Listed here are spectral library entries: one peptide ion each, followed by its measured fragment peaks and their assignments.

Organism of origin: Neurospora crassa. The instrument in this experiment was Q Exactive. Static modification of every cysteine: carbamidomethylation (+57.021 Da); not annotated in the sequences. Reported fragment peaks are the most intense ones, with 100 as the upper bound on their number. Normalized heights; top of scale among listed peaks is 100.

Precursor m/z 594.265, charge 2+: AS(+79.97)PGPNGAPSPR
102.056 <4>
110.072 <8>
112.051 <80>
112.087 <14> (imm(R-NH3))
115.087 <10>
126.055 <8>
127.088 <7>
129.103 <43>
130.086 <12>
136.062 <79>
140.082 <8>
147.113 <16>
152.057 <72>
153.103 <7>
155.082 <8>
157.109 <4> (y1-H2O+)
158.093 <12> (y1-NH3+)
167.082 <56>
167.118 <4>
169.097 <6>
175.119 <33> (y1+)
181.097 <10>
183.150 <16>
195.076 <20>
195.113 <7>
199.109 <6>
207.622 <18>
209.092 <6>
210.125 <11>
211.145 <9>
212.105 <6>
212.141 <9>
216.136 <6>
224.104 <7>
226.120 <7> (GAP internal)
226.156 <6>
234.089 <6>
234.123 <7>
234.146 <24>
238.118 <5> (b3-H3PO4+)
241.131 <11>
250.093 <6>
252.098 <4>
255.145 <21> (y2-NH3+)
272.172 <38> (y2+)
276.148 <6>
278.151 <10>
285.010 <7>
293.173 <15>
295.141 <11> (b4-H3PO4+)
302.723 <5>
312.049 <25>
312.167 <7>
330.061 <19>
376.125 <11>
386.215 <7>
391.204 <6>
398.211 <16> (y8++)
398.706 <8> (y8++ iso1)
404.226 <8>
439.728 <19>
456.257 <32> (y4+)
475.245 <9> (y10++)
488.254 <7>
504.268 <41>
514.764 <24>
522.282 <15>
523.770 <4>
524.273 <4>
527.288 <7>
535.287 <7>
535.787 <24>
536.279 <17>
536.774 <4>
544.293 <93>
544.793 <100>
545.786 <12>
553.298 <70>
556.281 <3>
563.275 <4>
566.305 <7> (y6-H2O+)
567.294 <8> (y6-NH3+)
584.315 <49> (y6+)
602.330 <9>
607.286 <8>
642.322 <6>
698.361 <9> (y7+)
699.343 <11>
709.331 <9>
713.348 <4>
727.344 <10>
754.384 <6>
781.400 <9>
795.411 <30> (y8+)
835.417 <10>
852.434 <37> (y9+)
878.454 <21>
925.437 <7>
955.453 <8>
976.414 <6>
Confidence in the match: 99%